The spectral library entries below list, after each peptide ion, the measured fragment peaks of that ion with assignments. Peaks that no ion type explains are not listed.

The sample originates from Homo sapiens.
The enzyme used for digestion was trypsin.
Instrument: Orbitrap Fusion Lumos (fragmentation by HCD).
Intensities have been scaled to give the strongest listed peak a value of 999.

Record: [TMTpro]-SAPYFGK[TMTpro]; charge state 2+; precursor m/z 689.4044
915.527|999 "y5";
463.285|691 "b2";
392.247|551 "b1";
655.411|384 "y3";
508.342|382 "y2";
986.563|294 "y6";
451.320|212 "y1";
870.469|212 "b5";
723.401|185 "b4";
305.215|155 "tag ion";
435.289|138 "a2";
927.491|125 "b6";
842.473|122 "a5";
695.405|110 "a4";
445.274|97 "b2-H2O";
680.398|91 "precursor-H2O 2+";
818.475|77 "y4"
Conf.: very strong, 99%

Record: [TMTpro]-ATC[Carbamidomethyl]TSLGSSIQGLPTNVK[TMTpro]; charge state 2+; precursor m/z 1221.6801
862.531|999 "y5";
451.320|309 "y1";
1580.827|286 "b13";
1467.744|216 "b12";
1410.723|174 "b11";
376.251|155 "b1";
938.493|152 "b6";
1032.633|152 "y7";
825.410|138 "b5";
738.377|118 "b4";
550.388|117 "y2";
1169.578|117 "b9";
1082.546|111 "b8";
1160.694|110 "y8";
1282.663|104 "b10";
305.214|98 "tag ion";
1264.652|97 "b10-H2O";
664.432|97 "y3";
637.329|90 "b3";
995.516|88 "b7";
1213.171|86 "precursor-NH3 2+";
920.481|79 "b6-H2O";
477.299|78 "b2";
1151.566|78 "b9-H2O";
1552.831|67 "a13";
1504.866|63 "y12";
975.617|63 "y6";
1143.671|59 "y8-NH3";
910.497|53 "a6";
1273.775|49 "y9";
1562.809|48 "b13-H2O";
348.256|42 "a1";
412.219|41 "int(PTNV)";
1212.672|38 "precursor-H2O 2+";
1254.666|38 "a10";
1447.844|35 "y11";
609.334|35 "a3";
844.517|33 "y5-H2O";
1360.814|33 "y10";
1054.550|31 "a8"
Conf.: very strong, 99%

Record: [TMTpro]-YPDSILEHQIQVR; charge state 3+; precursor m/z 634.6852
767.389|999 "b4";
780.447|975 "y6";
909.489|831 "y7";
643.388|788 "y5";
468.278|720 "b1";
1022.573|642 "y8";
880.474|590 "b5";
110.071|540 "imm H";
390.727|510 "y6 2+";
680.358|498 "b3";
515.330|420 "y4";
1434.768|372 "y12";
1122.600|330 "b7";
749.379|298 "b4-H2O";
175.119|239 "y1";
717.889|228 "y12 2+";
402.246|189 "y3";
305.214|179 "tag ion";
136.076|169 "imm Y";
993.558|168 "b6";
694.362|150 "b9 2+";
611.849|143 "y10 2+";
440.283|135 "a1";
852.477|132 "a5";
862.462|115 "b5-H2O";
1222.688|112 "y10";
626.362|104 "y5-NH3";
266.125|103 "int(HQ)";
891.478|95 "y7-H2O";
511.791|87 "y8 2+";
213.087|85 "int(PD)";
249.098|78 "int(EH-H2O)";
739.396|77 "a4";
630.334|76 "b8 2+";
446.243|73 "y7-H2O 2+";
267.109|71 "int(EH)";
763.421|69 "y6-NH3";
629.011|67 "precursor-NH3 3+";
282.108|66 "int(PDS-H2O)";
274.187|60 "y2";
300.119|57 "int(PDS)";
455.248|57 "y7 2+";
1135.653|56 "y9";
508.252|52 "int(LEHQ)";
1337.719|44 "y11";
158.092|44 "y1-NH3"
Conf.: very strong, 99%

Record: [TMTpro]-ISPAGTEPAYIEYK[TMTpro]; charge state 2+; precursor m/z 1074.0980
418.299|999 "b1";
1187.663|932 "y7";
451.320|754 "y1";
505.331|697 "b2";
743.427|564 "y3";
960.533|531 "b7";
614.383|464 "y2";
856.511|276 "y4";
305.215|271 "tag ion";
1065.094|263 "precursor-H2O 2+";
1642.863|254 "y12";
831.490|252 "b6";
673.421|250 "b4";
1019.574|240 "y5";
1404.772|237 "b11";
1474.777|229 "y10";
390.303|216 "a1";
1128.621|205 "b9";
1729.901|195 "y13";
1533.806|168 "b12";
932.540|133 "a7";
1291.690|129 "b10";
730.443|129 "b5";
1696.884|123 "b13";
1316.709|117 "y8";
645.426|105 "a4"
Conf.: very strong, 99%

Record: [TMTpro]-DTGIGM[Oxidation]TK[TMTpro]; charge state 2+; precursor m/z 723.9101
691.911|999 "precursor-CH4SO 2+";
420.242|100 "b1";
451.320|83 "y1";
691.395|82 "b4";
963.579|72 "y7-CH4SO";
663.400|60 "a4";
578.310|48 "b3";
552.368|48 "y2";
756.424|45 "y4";
748.416|39 "b5";
1027.577|38 "y7";
862.531|32 "y6-CH4SO";
535.342|29 "y2-NH3";
521.290|27 "b2";
305.214|27 "tag ion";
714.904|26 "precursor-H2O 2+";
831.453|24 "b6-CH4SO";
635.405|24 "y3-CH4SO";
895.451|20 "b6";
926.530|18 "y6";
932.501|18 "b7-CH4SO";
805.510|15 "y5-CH4SO";
392.247|14 "a1";
996.499|14 "b7"
Conf.: very strong, 99%